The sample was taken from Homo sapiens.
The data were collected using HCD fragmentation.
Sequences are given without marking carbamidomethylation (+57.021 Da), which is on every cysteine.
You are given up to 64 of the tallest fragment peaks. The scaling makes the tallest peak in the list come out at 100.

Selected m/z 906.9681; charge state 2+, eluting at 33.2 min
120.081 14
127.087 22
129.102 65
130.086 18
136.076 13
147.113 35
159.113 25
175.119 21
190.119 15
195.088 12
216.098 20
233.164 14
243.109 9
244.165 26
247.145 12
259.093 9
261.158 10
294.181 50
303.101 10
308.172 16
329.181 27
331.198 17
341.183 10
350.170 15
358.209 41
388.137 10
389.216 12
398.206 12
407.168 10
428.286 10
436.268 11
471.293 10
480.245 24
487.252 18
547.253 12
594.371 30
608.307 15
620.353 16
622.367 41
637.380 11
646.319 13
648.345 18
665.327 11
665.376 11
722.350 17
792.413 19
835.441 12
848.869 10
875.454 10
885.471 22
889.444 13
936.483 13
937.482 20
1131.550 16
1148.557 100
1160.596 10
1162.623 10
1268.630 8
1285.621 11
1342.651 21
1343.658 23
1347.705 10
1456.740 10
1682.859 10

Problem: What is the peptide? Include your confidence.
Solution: [+43.0058]-SVKLGHPDTLNQGEFK
Estimated probability: 99%
Alternatives: -

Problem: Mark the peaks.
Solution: 147.11 [y1]; 294.18 [y2]; 480.25 [y4]; 608.31 [y5]; 722.35 [y6]; 835.44 [y7]; 936.48 [y8]; 1148.56 [y10]; 1285.62 [y11]; 1342.65 [y12]; 792.41 [y14++]; 358.21 [b3]; 471.29 [b4]; 665.38 [b6]; 129.10 [y1-H2O]; 130.09 [y1-NH3]; 341.18 [b3-NH3]; 648.35 [b6-NH3]; 637.38 [a6]; 308.17 [internal LGH]; 329.18 [internal TLN]; 407.17 [internal GHPD]; 436.27 [internal KLGH]; 120.08 [imm F]; 1343.66 [y12 13C]